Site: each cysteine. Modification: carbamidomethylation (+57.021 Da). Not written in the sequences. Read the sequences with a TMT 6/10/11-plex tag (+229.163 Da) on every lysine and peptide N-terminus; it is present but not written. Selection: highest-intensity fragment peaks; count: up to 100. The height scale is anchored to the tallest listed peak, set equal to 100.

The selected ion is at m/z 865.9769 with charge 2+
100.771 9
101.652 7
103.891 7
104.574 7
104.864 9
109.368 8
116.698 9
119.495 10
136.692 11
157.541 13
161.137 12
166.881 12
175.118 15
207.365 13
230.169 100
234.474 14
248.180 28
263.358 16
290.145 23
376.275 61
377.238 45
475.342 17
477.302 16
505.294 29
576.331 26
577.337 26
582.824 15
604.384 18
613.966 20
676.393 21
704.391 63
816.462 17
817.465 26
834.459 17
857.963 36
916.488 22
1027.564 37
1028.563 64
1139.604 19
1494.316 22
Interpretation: FQAQPNPDEVK (0.99)
Mods: only the fixed ones
Chemical formula: C72[13C]8H125N17[15N]2O23
Intensity explained: 48%
Bonds covered: 8 of 10
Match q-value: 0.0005
Protein: Nudix hydrolase domain-containing protein (NUDT7, A0ABI7WP96)
Observed mass: 1729.939 Da
Labelled peaks:
* 376.275 = y1
* 475.342 = y2
* 604.384 = y3
* 816.462 = y5
* 1027.564 = y7
* 377.238 = b1
* 505.294 = b2
* 576.331 = b3
* 704.391 = b4
* 477.302 = a2
* 676.393 = a4
* 230.169 = cleaved tag

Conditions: Species: Felis catus. The proteins underwent trypsin digestion. Source instrument: Orbitrap Fusion Lumos.